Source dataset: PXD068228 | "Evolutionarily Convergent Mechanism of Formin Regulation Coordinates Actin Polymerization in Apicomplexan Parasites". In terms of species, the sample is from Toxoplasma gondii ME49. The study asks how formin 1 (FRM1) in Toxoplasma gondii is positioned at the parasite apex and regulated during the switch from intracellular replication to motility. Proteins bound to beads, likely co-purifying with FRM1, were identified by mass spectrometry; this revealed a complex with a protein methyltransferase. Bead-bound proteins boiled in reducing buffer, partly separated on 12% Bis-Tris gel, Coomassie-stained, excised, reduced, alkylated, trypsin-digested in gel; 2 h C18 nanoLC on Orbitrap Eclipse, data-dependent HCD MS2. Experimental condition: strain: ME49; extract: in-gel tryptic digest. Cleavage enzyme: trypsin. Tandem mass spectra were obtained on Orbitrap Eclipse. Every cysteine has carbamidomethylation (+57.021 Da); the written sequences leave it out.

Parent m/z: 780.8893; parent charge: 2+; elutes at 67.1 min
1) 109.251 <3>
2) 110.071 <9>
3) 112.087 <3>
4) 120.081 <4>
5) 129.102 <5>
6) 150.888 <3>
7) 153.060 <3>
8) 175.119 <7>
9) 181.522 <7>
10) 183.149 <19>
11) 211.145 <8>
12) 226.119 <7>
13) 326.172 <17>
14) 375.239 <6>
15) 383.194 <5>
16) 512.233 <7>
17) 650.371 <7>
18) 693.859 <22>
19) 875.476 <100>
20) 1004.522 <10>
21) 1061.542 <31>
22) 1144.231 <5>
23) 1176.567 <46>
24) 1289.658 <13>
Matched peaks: 175.119 is y1 +R | 375.239 is y3 +SL | 650.371 is y5 +FQ | 875.476 is y7 +PQ | 1004.522 is y8 +E | 1061.542 is y9 +G | 1176.567 is y10 +D | 1289.658 is y11 +L | 693.859 is y12++ +P | 183.149 is internal PL-CO | 211.145 is internal PL | 226.119 is internal PQ | 326.172 is internal PLD | 383.194 is internal PLDG | 112.087 is immonium R-NH3 | 120.081 is immonium F
Proposed peptides:
1. SSPLDGEPQFQSLR, probability 99%
Calculated mass: 1559.7580 Da; Error: +3.9 ppm; Share of listed intensity explained: 88%; Cleavages seen: 9 of 13; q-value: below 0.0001; Protein: DnaJ domain-containing protein (TGME49_244350, S8F426); Location: 320-333